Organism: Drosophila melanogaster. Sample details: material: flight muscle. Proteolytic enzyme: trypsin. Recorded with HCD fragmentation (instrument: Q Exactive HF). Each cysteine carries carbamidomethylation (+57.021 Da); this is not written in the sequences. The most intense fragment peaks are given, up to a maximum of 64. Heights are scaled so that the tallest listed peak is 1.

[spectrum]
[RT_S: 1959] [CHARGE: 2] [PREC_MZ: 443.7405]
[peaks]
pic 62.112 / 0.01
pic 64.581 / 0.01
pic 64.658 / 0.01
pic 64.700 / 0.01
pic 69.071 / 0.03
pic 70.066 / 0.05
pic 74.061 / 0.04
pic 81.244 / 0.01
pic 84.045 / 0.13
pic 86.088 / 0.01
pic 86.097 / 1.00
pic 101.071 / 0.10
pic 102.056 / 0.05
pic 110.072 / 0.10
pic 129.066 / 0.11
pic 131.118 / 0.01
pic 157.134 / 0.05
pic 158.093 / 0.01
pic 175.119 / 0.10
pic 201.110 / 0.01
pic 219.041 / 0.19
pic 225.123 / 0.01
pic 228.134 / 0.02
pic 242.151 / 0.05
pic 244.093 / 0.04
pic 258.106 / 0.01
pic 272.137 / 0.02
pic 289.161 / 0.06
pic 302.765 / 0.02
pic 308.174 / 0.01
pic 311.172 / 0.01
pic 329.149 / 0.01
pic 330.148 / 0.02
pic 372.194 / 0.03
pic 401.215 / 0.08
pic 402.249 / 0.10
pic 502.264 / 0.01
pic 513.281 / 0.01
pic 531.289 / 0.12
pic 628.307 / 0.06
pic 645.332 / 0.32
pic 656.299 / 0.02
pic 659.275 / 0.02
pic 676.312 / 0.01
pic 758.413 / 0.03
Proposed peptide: GAINELNR (firm)
Chemical formula: C36H63N13O13 | Calculated mass: 885.4668 Da | Mass error: -0.4 ppm | Explained intensity: 74% | Backbone bonds with an ion: 6 of 7 | Taxon: Drosophila melanogaster | Order taken from the database: G1-A2
Fragment matches:
84.05 immonium E-H2O
86.10 immonium L/I
101.07 a2
102.06 immonium E
129.07 b2
158.09 y1-NH3
175.12 y1
228.13 int. IN
242.15 b3
244.09 int. NE
272.14 y2-NH3
289.16 y2
402.25 y3
513.28 y4-H2O
531.29 y4
628.31 y5-NH3
645.33 y5
758.41 y6